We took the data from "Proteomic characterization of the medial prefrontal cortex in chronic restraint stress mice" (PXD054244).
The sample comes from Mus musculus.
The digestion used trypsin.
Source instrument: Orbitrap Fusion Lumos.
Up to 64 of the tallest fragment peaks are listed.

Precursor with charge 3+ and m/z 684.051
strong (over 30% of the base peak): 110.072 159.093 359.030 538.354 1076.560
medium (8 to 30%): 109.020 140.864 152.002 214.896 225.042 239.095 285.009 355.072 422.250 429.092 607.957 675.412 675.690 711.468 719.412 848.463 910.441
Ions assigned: 538.354 [y2 +SK(tmtpro)]; 675.412 [y3 +H]; 719.412 [b3 +(tmtpro)-IWD]; 1076.560 [b6 +ELD]; 422.250 [y4-H2O^2]; 110.072 [H immonium]; 159.093 [W immonium]
Proposed sequence: (tmtpro)-IWDELDLWHSK(tmtpro)
Confidence: 0.99
Molecular formula: C84[13C]14H146N18[15N]4O25 | Share of listed intensity explained: 41% | Bond coverage: 4 of 10 | Protein: Nesprin-2 (Syne2, Q6ZWQ0) | Location: 3713-3723 | Taxon: Mus musculus | Residues the ladder does not order: I1-D3, E4-D6, L7-W8, S10-K11